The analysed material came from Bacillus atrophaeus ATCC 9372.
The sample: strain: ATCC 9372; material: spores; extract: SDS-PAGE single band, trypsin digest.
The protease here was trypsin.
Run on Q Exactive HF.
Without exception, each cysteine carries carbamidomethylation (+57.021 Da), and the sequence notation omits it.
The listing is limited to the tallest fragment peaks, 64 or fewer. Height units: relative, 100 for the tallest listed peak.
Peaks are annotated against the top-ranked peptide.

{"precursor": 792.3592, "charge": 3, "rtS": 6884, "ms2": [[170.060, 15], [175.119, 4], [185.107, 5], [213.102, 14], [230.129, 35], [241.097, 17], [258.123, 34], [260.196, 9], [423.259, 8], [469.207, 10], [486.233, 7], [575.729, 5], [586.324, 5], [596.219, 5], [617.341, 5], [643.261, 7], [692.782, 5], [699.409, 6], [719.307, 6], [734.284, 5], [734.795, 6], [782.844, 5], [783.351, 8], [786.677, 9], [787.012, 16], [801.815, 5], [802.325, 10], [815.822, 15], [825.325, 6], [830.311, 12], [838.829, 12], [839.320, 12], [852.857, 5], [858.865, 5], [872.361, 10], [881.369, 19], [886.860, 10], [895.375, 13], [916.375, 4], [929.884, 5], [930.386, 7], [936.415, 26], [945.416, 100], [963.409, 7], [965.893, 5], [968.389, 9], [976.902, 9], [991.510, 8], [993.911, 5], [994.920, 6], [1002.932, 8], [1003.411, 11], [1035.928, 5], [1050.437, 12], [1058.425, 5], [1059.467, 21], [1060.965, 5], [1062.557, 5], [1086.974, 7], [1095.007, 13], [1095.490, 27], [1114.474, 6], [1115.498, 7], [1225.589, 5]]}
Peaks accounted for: 260.196 (y2), 423.259 (y3), 586.324 (y4), 699.409 (y5), 991.510 (y7), 1062.557 (y8), 945.416 (y15(2+)), 1002.932 (y16(2+)), 1059.467 (y17(2+)), 1095.007 (y18(2+)), 258.123 (b2), 486.233 (b4), 852.857 (y13-NH3(2+)), 936.415 (y15-H2O(2+)), 230.129 (a2), 786.677 (prec-NH3(3+)), 787.012 (prec-NH3(3+) M+1)
Peptide call: WALDPANESQYAYELYYIK with a potassium ion in place of a proton (+37.956 Da) (unlocalised)
Reliability: 0.90
Other possibilities: n/a
From protein: Oligopeptide ABC transporter (Binding lipoprotein) (BATR1942_03350, A0ABM5LUU7) | Protein positions: 127-145 | Organism: Bacillus atrophaeus